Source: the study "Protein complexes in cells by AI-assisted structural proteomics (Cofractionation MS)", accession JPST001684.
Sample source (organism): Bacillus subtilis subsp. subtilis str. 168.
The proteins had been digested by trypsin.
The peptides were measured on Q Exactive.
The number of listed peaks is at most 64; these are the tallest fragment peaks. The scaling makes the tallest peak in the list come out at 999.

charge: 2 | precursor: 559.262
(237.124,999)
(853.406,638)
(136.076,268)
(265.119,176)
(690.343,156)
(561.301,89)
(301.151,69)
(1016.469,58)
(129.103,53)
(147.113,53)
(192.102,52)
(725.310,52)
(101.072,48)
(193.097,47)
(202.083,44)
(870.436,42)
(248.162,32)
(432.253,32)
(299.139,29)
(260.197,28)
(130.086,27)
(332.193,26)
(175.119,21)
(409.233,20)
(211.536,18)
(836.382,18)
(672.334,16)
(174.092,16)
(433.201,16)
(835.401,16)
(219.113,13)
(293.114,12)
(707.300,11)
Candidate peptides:
1. TYYEEREK	firm
PTMs: none
Calculated monoisotopic mass: 1116.5088 Da
Explained intensity: 82%
Bond coverage: 6 of 7
Organism: Bacillus subtilis
Measured neutral mass: 1116.509 Da
Stretches of unproven order: R6-E7
Peak labels: y1 at 147.113, y3 at 432.253, y4 at 561.301, y5 at 690.343, y6 at 853.406, y7 at 1016.469, b2 at 265.119, y1-H2O at 129.103, y1-NH3 at 130.086, y5-H2O at 672.334, y6-H2O at 835.401, y6-NH3 at 836.382, a2 at 237.124, YE internal at 293.114, imm Y at 136.076